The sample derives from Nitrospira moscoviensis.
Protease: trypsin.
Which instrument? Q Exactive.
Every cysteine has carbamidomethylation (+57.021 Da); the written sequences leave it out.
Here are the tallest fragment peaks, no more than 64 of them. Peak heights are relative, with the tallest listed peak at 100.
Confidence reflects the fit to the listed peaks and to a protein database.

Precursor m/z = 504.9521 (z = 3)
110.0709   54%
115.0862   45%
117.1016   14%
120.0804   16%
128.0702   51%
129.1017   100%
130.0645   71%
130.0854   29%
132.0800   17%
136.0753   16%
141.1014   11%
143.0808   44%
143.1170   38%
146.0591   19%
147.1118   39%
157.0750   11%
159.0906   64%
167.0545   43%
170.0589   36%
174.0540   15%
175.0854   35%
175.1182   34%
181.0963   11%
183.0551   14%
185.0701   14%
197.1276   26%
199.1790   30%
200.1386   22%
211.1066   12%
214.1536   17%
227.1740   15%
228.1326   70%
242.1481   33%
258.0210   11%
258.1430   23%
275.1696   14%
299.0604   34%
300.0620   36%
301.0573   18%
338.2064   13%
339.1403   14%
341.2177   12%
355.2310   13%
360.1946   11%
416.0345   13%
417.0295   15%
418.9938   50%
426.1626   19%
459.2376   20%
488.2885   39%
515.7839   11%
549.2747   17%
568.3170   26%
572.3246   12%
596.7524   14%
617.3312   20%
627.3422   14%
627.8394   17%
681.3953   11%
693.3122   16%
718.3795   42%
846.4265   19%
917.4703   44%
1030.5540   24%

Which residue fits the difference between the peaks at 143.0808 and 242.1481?
The two peaks differ by 99.0673; this matches valine (V), residue mass 99.0684.

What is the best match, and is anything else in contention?
AAVQLLAQTEGAGRK
Confidence: 0.99

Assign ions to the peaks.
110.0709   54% ?
115.0862   45% a2
117.1016   14% ?
120.0804   16% ?
128.0702   51% ?
129.1017   100% y1-H2O
130.0645   71% ?
130.0854   29% y1-NH3
132.0800   17% ?
136.0753   16% ?
141.1014   11% ?
143.0808   44% b2
143.1170   38% ?
146.0591   19% ?
147.1118   39% y1
157.0750   11% ?
159.0906   64% ?
167.0545   43% ?
170.0589   36% ?
174.0540   15% ?
175.0854   35% ?
175.1182   34% ?
181.0963   11% ?
183.0551   14% ?
185.0701   14% ?
197.1276   26% ?
199.1790   30% ?
200.1386   22% ?
211.1066   12% ?
214.1536   17% a3
227.1740   15% ?
228.1326   70% ?
242.1481   33% b3
258.0210   11% ?
258.1430   23% ?
275.1696   14% ?
299.0604   34% ?
300.0620   36% ?
301.0573   18% ?
338.2064   13% ?
339.1403   14% ?
341.2177   12% int VQL
355.2310   13% int QLL
360.1946   11% ?
416.0345   13% ?
417.0295   15% ?
418.9938   50% ?
426.1626   19% ?
459.2376   20% y9++
488.2885   39% y5
515.7839   11% y10++
549.2747   17% ?
568.3170   26% ?
572.3246   12% y11++
596.7524   14% ?
617.3312   20% y6
627.3422   14% y12-H2O++
627.8394   17% y12-NH3++
681.3953   11% ?
693.3122   16% ?
718.3795   42% y7
846.4265   19% y8
917.4703   44% y9
1030.5540   24% y10

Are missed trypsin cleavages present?
It contains 1, located after R14.

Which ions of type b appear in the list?
b2 and b3.

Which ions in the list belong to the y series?
y1, y5, y6, y7, y8, y9, y10 and y11.